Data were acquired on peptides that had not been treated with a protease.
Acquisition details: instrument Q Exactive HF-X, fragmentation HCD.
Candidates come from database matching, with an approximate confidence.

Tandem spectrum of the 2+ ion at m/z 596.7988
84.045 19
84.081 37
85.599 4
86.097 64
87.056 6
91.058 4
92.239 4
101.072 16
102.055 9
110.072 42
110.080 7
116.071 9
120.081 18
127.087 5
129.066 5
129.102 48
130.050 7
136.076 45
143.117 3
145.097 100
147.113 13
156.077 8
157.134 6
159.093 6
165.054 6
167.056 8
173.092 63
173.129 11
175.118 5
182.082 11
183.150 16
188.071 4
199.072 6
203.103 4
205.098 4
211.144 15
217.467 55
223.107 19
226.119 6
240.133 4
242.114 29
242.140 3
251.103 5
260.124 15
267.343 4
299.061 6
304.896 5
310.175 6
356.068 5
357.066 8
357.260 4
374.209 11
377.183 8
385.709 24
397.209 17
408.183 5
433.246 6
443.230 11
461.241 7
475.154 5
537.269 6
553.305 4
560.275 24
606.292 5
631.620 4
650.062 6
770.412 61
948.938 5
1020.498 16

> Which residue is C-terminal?
It is lysine (K).

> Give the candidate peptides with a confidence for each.
TASYPIYSYK (99%)

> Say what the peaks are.
- a2, 145.097
- imm L/I, 86.097
- b2, 173.092
- y6, 770.412
- y1-H2O, 129.102
- imm Y, 136.076
- imm K-NH3, 84.081
- b3-H2O, 242.114
- y6++, 385.709
- y4, 560.275
- internal-SY-CO, 223.107
- y3, 397.209
- internal-PI-CO, 183.150
- y8, 1020.498
- b3, 260.124
- internal-PI, 211.144
- y1, 147.113
- internal-YPI, 374.209
- internal-SYPI, 461.241
- y9-H2O++, 537.269
- y2, 310.175
- internal-SY, 251.103